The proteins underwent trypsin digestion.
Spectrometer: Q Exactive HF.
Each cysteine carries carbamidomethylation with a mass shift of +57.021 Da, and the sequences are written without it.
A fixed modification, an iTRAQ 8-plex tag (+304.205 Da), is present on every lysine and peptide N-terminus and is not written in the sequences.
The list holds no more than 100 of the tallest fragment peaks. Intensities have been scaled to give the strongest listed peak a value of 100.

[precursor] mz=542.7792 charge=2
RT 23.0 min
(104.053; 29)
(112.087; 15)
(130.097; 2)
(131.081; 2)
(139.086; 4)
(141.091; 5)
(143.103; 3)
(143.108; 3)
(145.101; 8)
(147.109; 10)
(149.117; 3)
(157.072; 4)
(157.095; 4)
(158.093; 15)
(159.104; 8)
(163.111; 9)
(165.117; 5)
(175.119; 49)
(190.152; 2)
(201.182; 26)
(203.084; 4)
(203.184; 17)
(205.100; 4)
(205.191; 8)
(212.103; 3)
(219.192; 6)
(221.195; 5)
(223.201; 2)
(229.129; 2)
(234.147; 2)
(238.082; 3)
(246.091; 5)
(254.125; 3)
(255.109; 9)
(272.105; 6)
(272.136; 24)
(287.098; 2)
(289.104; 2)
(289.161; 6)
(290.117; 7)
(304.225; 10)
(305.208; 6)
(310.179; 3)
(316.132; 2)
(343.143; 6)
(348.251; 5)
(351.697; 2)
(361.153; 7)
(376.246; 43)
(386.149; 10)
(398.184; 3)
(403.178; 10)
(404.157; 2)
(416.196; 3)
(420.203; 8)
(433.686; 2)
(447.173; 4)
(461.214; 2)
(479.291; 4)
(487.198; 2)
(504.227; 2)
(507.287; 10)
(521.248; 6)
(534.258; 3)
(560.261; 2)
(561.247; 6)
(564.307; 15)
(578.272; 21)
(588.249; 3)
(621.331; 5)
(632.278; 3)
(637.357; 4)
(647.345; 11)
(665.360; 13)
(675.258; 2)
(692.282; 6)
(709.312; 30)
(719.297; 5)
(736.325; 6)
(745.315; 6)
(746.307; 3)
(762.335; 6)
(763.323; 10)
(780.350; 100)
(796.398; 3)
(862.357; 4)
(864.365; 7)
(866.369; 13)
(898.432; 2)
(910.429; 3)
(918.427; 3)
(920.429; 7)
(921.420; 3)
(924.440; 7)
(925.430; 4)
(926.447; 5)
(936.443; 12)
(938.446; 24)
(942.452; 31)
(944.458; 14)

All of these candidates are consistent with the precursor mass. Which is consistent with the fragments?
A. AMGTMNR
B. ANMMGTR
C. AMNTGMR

A
Matches among the b and y ions: 12 for A, 5 for B and 7 for C.

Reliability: high, 99%
Identified fragments: 175.119 is y1 | 289.161 is y2 | 420.203 is y3 | 521.248 is y4 | 578.272 is y5 | 709.312 is y6 | 376.246 is b1 | 507.287 is b2 | 564.307 is b3 | 665.360 is b4 | 796.398 is b5 | 910.429 is b6 | 158.093 is y1-NH3 | 272.136 is y2-NH3 | 403.178 is y3-NH3 | 504.227 is y4-NH3 | 560.261 is y5-H2O | 561.247 is y5-NH3 | 692.282 is y6-NH3 | 647.345 is b4-H2O | 348.251 is a1 | 479.291 is a2 | 534.258 is prec-NH3++ | 272.105 is internal-MGT-H2O | 290.117 is internal-MGT | 404.157 is internal-GTMN | 104.053 is immonium M | 112.087 is immonium R-NH3